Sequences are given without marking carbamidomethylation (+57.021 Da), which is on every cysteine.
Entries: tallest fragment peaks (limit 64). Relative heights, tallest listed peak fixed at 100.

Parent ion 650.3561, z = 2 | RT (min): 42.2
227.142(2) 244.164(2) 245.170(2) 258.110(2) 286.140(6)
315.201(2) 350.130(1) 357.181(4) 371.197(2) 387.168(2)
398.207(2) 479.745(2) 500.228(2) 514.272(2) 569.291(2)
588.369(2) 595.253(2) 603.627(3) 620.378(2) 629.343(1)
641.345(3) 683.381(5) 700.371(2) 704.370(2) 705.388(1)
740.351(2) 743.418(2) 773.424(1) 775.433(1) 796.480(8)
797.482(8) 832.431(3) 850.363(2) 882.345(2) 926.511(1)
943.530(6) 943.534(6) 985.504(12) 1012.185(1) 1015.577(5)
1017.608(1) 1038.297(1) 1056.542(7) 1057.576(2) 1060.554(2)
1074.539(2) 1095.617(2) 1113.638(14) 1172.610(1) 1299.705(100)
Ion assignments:
| m/z | ion |
|---|---|
| 227.142 | y2-NH3 |
| 244.164 | y2 |
| 286.140 | b3 |
| 315.201 | y3 |
| 641.345 | precursor-H2O++ |
| 683.381 | y6 |
| 773.424 | b7 |
| 926.511 | y8-NH3 |
| 943.534 | y8 |
| 985.504 | b9 |
| 1056.542 | b10 |
| 1095.617 | y10-H2O |
| 1113.638 | y10 |
| 1299.705 | precursor |
Leading candidate: GEVAFLRPDAPK, 99%
Elemental formula: C59H94N16O17
Precursor mass error: -0.5 ppm
Order not fixed by the main ion series: G1-E2, F5-L6, P8-D9, P11-K12

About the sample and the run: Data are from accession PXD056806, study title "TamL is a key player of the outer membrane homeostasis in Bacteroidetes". The origin of the sample is Flavobacterium johnsoniae. Recorded for this sample: medium: CYE medium. The proteins were cleaved with trypsin. Spectrometer: timsTOF Pro.